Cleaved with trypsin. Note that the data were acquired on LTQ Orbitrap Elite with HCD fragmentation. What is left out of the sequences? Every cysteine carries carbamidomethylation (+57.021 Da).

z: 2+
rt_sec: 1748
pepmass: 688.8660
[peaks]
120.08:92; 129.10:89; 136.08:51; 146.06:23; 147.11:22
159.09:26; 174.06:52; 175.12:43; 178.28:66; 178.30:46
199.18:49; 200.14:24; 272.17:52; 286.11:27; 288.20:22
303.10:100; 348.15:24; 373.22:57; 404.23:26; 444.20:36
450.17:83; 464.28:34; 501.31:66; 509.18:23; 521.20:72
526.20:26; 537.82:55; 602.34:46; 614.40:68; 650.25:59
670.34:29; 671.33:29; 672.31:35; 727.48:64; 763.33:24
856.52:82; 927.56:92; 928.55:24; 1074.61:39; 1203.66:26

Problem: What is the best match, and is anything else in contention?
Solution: [Acetyl]-MEFAELIKTPR
Certainty: confident

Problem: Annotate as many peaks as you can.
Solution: 303.10 b2; 120.08 immonium F; 927.56 y8; 450.17 b3; 856.52 y7; 521.20 b4; 614.40 y5; 501.31 y4; 727.48 y6; 650.25 b5; 373.22 y3; 537.82 y9++; 272.17 y2; 174.06 b1; 602.34 y10++; 175.12 y1; 464.28 y8++; 1203.66 y10; 348.15 int. EFA; 763.33 b6; 146.06 a1